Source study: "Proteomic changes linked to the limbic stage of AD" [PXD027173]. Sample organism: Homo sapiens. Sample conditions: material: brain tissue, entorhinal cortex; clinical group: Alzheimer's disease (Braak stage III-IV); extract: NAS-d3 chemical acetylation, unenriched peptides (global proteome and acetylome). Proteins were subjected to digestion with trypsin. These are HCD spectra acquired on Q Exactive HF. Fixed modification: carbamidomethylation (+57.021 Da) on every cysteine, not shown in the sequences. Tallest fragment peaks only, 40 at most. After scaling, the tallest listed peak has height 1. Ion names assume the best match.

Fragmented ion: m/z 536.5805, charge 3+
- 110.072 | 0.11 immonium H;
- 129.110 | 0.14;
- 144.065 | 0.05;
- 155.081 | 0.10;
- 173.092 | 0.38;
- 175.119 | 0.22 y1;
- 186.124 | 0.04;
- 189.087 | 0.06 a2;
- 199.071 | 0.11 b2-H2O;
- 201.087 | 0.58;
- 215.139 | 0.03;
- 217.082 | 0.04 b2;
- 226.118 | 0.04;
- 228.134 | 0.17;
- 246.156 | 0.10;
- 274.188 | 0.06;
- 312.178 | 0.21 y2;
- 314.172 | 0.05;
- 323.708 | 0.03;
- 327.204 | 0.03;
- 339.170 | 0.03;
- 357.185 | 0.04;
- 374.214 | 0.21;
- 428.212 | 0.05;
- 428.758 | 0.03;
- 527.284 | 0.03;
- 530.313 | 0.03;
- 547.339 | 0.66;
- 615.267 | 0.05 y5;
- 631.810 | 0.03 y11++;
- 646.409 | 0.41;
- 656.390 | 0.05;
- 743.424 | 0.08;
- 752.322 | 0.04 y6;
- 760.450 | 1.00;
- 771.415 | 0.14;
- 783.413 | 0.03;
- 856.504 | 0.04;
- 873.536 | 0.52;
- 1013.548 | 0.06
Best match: DTEPQTALHGMDHR
Estimated confidence: 0.90
Formula: C65H102N22O24S
Monoisotopic mass: 1606.7158 Da
Error: +2.4 ppm
Bonds covered: 6 of 13
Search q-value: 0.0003
Protein match: IQ motif and SEC7 domain-containing protein 1 (IQSEC1, Q6DN90)
Position in protein: 278-291
Organism: Homo sapiens
Measured neutral mass: 1606.720 Da
Order not fixed by the main ion series: D1-T2, P4-L8, G10-D12